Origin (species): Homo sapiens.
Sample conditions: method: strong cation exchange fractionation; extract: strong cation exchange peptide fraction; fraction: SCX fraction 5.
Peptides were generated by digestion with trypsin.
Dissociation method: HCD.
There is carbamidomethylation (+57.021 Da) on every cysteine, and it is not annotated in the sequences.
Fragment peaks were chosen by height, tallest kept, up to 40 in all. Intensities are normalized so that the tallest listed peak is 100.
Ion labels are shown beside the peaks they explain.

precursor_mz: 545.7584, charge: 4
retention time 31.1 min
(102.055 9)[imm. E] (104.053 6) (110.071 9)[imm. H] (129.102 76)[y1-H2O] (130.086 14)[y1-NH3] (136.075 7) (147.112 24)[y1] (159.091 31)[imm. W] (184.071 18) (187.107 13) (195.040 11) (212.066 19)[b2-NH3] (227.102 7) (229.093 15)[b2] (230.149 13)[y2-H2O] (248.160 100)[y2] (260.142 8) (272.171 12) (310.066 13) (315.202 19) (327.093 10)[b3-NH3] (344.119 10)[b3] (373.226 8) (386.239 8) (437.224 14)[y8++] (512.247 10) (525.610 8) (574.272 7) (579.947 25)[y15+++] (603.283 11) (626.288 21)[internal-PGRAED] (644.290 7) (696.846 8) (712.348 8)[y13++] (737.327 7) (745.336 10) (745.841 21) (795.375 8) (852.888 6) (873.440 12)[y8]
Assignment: NNDVWQNHEAVPGRAEDTK
Estimated probability: 0.90
Mods: none; Calculated monoisotopic mass: 2179.0043 Da; Matched intensity: 64%; Measured neutral mass: 2179.004 Da; Order not shown by the fragments: W5-Q6, N7-V11, P12-D17